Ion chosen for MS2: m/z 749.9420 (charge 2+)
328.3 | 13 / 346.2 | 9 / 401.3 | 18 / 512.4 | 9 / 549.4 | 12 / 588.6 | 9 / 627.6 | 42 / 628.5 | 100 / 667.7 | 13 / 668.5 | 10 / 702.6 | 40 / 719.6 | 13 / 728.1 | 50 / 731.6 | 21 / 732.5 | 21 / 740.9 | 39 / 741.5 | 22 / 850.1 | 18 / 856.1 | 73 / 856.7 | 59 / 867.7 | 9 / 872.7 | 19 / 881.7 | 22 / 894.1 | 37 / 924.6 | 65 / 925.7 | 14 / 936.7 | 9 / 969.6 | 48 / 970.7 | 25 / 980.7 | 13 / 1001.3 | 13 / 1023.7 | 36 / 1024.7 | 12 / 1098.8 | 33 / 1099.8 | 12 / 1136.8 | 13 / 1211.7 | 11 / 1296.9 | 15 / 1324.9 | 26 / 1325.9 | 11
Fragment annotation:
328.3,b(3)-H2O
346.2,b(3)
401.3,y(3)
627.6,y(5)
740.9,precursor-H2O^2
867.7,y(7)-NH3
872.7,b(8)
969.6,b(9)
970.7,b(9)+i
1098.8,b(10)
1099.8,b(10)+i
1136.8,y(10)-NH3
1211.7,b(11)
1296.9,a(12)
1324.9,b(12)
1325.9,b(12)+i
Top hit: LMTIVGTRPEIIR (very strong)
Mods: none
Molecular formula: C66H119N19O18S
Monoisotopic mass: 1497.8701 Da
Precursor error: -0.4 ppm
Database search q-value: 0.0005
Protein: Capsular polysaccharide synthesis enzyme CapG (capG, A0A0H3K5M7)
Position in protein: 6-18
Taxon: Staphylococcus aureus
Precursor neutral mass: 1497.869 Da
Stretches of unproven order: L1-T3, I4-R8

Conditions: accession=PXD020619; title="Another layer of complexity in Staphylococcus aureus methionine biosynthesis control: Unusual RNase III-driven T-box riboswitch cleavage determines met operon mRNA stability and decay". Organism of origin: Staphylococcus aureus subsp. aureus str. Newman. The sample: strain: Newman; material: cells; medium: chemically defined medium without methionine; treatment: methionine addition after methionine deprivation; dose: 10 mM methionine. Cleaved with trypsin. Fragment m/z values are accurate only to about 0.5.